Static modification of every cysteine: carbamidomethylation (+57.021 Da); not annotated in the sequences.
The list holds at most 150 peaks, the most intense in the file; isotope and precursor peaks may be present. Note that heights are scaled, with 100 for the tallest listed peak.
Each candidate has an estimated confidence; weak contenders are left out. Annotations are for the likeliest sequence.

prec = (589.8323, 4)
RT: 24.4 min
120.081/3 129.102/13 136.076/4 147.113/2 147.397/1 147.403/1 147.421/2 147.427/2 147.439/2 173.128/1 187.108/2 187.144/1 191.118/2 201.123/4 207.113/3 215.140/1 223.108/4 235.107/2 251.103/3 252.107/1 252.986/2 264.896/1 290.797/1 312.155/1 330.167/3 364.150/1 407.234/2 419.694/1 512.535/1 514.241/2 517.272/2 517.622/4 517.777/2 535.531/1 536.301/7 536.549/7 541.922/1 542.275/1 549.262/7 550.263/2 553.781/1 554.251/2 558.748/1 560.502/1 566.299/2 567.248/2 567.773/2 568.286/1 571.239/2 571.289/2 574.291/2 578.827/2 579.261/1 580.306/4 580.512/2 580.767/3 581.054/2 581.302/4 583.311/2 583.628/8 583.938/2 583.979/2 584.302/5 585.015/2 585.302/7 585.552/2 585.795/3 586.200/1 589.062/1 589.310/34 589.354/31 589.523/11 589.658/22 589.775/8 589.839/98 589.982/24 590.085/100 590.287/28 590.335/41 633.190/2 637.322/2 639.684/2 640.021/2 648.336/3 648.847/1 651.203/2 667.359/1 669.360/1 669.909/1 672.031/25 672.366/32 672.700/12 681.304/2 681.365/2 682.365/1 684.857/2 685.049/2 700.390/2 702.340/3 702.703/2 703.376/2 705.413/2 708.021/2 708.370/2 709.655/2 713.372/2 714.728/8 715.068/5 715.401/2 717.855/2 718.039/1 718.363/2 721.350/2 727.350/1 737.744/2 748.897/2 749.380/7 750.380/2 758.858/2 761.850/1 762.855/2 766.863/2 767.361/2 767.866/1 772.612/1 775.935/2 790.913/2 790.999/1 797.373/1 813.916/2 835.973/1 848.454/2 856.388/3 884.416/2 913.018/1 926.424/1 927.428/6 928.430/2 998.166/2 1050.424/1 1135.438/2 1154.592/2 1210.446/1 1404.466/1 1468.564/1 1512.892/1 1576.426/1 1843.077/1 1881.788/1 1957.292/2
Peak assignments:
147.113,y1
639.684,y18+++
672.031,y19+++
714.728,y20+++
536.301,y20++++
215.140,b2
129.102,y1-H2O
187.144,a2
536.549,y20++++ 13C
640.021,y18+++ 13C
672.366,y19+++ 13C
672.700,y19+++ 13C2
715.068,y20+++ 13C
715.401,y20+++ 13C2
Ranking:
* TLKPPPARPLGNETERGQPGLK	0.60
Neutral mass: 2355.300 Da

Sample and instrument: Sample conditions: run type: standard. Fragmentation type: HCD. Sample: chemically synthesised peptides.